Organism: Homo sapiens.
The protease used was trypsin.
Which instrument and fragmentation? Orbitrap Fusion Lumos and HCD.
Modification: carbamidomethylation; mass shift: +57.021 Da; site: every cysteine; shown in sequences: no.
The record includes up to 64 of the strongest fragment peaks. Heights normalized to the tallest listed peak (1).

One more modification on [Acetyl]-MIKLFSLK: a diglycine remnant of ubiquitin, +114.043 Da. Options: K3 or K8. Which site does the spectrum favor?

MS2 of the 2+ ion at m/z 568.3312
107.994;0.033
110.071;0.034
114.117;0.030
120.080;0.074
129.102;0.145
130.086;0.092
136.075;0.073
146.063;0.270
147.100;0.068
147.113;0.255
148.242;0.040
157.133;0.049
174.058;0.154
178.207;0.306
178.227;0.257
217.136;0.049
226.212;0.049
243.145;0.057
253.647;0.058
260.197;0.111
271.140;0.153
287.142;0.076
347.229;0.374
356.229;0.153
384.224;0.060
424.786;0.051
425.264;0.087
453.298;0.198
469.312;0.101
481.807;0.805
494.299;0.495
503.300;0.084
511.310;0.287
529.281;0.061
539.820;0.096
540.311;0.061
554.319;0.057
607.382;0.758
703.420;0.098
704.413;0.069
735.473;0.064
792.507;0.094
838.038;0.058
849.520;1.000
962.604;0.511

Agreement with y3 at 347.229, y4 at 494.299 and y5 at 607.382 is found for K3 but not for K8. The site of modification is K3; the peptide is [Acetyl]-MIK[GG]LFSLK.

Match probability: 0.99
Fragment matches: 120.080 (immonium F); 129.102 (y1-H2O); 130.086 (y1-NH3); 146.063 (a1); 147.113 (y1); 174.058 (b1); 260.197 (y2); 287.142 (b2); 347.229 (y3); 356.229 (internal IK[GG]); 425.264 (y6(2+)); 469.312 (internal IK[GG]L); 481.807 (y7(2+)); 494.299 (y4); 503.300 (internal K[GG]LF); 529.281 (b3); 607.382 (y5); 849.520 (y6); 962.604 (y7)